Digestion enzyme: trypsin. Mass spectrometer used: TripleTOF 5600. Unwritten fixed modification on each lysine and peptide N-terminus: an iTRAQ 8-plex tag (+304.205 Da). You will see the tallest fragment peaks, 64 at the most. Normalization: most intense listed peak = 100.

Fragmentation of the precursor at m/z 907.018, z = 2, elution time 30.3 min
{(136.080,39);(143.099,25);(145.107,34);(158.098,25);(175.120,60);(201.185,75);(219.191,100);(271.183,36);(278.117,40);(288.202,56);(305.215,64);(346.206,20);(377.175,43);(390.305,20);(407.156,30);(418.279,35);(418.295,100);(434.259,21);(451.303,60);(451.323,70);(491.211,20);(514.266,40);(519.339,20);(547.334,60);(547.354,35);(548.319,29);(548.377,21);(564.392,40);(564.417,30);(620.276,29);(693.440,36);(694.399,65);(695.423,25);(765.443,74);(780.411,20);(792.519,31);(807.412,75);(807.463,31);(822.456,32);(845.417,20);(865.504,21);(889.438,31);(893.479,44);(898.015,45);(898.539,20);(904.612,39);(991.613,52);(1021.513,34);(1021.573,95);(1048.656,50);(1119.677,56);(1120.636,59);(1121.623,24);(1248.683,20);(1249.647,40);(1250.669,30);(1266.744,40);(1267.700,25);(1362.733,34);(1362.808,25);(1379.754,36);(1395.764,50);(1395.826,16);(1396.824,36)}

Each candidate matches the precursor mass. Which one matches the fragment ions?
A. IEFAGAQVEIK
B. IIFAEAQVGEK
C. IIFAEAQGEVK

Select A (IEFAGAQVEIK).

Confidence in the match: 0.99
Peak labels: 390.305 a1; 418.295 b1; 451.323 y1; 519.339 a2; 547.334 b2; 564.392 y2; 693.440 y3; 694.399 b3; 765.443 b4; 792.519 y4; 822.456 b5; 898.015 parent-H2O++; 898.539 parent-NH3++; 991.613 y6; 1021.573 b7; 1119.677 y8; 1120.636 b8; 1266.744 y9; 1362.733 b10; 1395.764 y10